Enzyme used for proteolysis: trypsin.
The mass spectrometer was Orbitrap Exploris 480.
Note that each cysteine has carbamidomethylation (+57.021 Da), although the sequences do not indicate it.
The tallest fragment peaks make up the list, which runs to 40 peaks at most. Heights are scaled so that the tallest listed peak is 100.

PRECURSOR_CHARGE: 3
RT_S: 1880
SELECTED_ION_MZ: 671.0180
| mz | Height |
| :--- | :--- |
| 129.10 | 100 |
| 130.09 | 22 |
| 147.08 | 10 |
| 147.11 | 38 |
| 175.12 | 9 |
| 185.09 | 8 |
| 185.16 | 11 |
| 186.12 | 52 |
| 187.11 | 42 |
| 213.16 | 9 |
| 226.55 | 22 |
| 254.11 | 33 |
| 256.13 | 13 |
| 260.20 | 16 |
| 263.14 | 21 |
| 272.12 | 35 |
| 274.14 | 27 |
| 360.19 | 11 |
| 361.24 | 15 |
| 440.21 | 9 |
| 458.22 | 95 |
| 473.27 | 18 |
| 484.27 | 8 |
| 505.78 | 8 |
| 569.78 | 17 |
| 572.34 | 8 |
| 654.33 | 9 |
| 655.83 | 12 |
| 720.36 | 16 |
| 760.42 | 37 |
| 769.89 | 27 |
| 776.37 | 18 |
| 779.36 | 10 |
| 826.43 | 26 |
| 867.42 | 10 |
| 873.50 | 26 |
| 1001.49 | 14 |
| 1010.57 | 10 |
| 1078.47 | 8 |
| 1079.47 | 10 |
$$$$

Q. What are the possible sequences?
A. SSGKIVEGNEHIGNEVTIK [99%]

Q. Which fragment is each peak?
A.
- y1 +K, 147.11
- y2 +I, 260.20
- y3 +T, 361.24
- y7, 760.42
- y8 +I, 873.50
- y9 +H, 1010.57
- y9++, 505.78
- y12++ +GNE, 655.83
- y13++ +E, 720.36
- y14++ +V, 769.89
- y15++ +I, 826.43
- b4, 360.19
- b5 +I, 473.27
- b6 +V, 572.34
- b10, 1001.49
- b11++ +H, 569.78
- b15++, 776.37
- y1-H2O, 129.10
- y1-NH3, 130.09
- b17-H2O++, 867.42
- a2, 147.08
- internal IV-CO, 185.16
- internal GK, 186.12
- internal IV, 213.16